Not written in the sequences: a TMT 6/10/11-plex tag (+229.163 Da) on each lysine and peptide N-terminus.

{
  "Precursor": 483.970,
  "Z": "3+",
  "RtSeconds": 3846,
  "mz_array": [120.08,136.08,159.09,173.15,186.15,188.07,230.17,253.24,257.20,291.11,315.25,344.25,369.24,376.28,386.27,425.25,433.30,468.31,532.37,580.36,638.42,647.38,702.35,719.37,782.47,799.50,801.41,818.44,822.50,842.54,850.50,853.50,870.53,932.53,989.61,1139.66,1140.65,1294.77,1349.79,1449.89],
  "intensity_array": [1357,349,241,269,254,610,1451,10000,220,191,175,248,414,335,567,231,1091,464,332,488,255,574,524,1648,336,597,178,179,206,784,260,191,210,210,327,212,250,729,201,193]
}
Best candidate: RVLGSGAFGK, probability 99%
Mods: only the fixed ones
Elemental formula: C60[13C]8H114N16[15N]2O16
Calculated mass: 1448.8869 Da
Explained intensity: 30%
Backbone bonds with an ion: 5 of 9
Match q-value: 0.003
Peak identities: y1+ = 376.28 | y2+ = 433.30 | y3+ = 580.36 | b1+ = 386.27 | b6+ = 799.50 | b7+ = 870.53 | b2-NH3+ = 468.31 | b4-NH3+ = 638.42 | b6-NH3+ = 782.47 | b7-NH3+ = 853.50 | a7+ = 842.54 | prec+ = 1449.89 | immonium F = 120.08 | cleaved tag = 230.17

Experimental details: Derived from Homo sapiens. The protein sample was treated with trypsin for digestion. Mass spectrometer used: Orbitrap Exploris 480.